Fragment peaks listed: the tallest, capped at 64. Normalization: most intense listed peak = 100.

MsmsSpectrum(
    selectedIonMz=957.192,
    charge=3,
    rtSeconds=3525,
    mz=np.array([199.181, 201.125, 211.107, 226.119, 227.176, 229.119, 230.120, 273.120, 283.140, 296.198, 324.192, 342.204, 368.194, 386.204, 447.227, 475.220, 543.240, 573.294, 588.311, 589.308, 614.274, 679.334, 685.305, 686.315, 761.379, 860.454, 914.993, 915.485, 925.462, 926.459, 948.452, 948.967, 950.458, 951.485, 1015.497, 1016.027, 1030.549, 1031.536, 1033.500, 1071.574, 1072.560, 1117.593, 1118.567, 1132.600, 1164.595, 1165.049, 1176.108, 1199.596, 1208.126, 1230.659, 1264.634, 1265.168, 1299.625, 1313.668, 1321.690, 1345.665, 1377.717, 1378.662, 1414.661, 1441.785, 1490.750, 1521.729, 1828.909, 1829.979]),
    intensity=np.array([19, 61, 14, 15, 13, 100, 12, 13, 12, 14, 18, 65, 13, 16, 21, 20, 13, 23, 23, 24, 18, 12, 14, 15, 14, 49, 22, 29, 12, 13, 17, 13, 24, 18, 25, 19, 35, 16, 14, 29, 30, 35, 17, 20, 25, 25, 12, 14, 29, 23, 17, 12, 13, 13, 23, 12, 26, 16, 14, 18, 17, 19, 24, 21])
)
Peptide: EVILSGGAINSPQLLM[+15.9949]LSGIGNADDLKK
Est. probability: 0.90
Elemental formula: C124H213N33O42S
Source protein: Choline dehydrogenase, mitochondrial (CHDH, Q8NE62)
Protein positions: 291-318
Measured neutral mass: 2868.554 Da
Fragment annotation: a2 at 201.125, b2-H2O at 211.107, b2 at 229.119, b2 isotope at 230.120, internal-SGGA at 273.120, b3-H2O at 324.192, b3 at 342.204, internal-AINS at 386.204, y8 at 860.454, y17++ at 914.993, y10 at 1030.549, y11 at 1117.593, y23++ at 1164.595, y24-NH3++ at 1199.596, y24++ at 1208.126, y12 at 1230.659, y13 at 1377.717

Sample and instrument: The biological source of the sample is Homo sapiens. Enzyme: trypsin. For these measurements the instrument was Q Exactive HF and fragmentation was done by HCD.